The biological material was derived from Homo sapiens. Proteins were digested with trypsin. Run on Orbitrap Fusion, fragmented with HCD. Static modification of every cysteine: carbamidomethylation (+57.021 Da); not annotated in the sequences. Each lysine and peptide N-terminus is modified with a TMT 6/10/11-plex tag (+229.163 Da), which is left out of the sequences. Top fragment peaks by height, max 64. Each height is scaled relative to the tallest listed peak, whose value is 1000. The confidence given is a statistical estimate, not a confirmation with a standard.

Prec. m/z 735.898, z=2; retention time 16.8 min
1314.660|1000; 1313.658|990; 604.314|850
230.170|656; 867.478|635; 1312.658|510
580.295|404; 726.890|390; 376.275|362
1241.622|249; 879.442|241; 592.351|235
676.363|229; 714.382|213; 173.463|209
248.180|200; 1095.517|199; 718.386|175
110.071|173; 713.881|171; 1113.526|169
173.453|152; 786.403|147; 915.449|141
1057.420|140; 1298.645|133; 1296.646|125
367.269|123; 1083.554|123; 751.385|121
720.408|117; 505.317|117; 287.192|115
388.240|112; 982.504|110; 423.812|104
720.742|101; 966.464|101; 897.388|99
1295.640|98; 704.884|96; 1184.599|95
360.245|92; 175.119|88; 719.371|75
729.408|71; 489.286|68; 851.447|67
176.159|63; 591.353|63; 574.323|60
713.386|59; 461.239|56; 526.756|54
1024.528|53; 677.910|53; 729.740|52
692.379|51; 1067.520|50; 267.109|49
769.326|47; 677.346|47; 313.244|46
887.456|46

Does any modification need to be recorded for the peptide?
None.

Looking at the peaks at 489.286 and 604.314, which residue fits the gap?
Observed difference: 115.028. Matching residue: aspartate (D). Residue mass: 115.027.

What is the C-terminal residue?
Lysine (K).

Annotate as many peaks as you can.
376.275 (y1 +K), 505.317 (y2 +E), 592.351 (y3 +S), 720.408 (y4 +Q), 867.478 (y5 +F), 982.504 (y6 +D), 1083.554 (y7 +T), 1184.599 (y8 +T), 287.192 (b1 +G), 388.240 (b2 +T), 489.286 (b3 +T), 604.314 (b4 +D), 751.385 (b5 +F), 879.442 (b6 +Q), 966.464 (b7 +S), 1095.517 (b8 +E), 360.245 (a2), 851.447 (a6), 1067.520 (a8), 726.890 (precursor-H2O^2+), 230.170 (intact tag)

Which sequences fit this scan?
#1 GTTDFQSEK [0.99]

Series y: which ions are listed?
y1, y2, y3, y4, y5, y6, y7 and y8.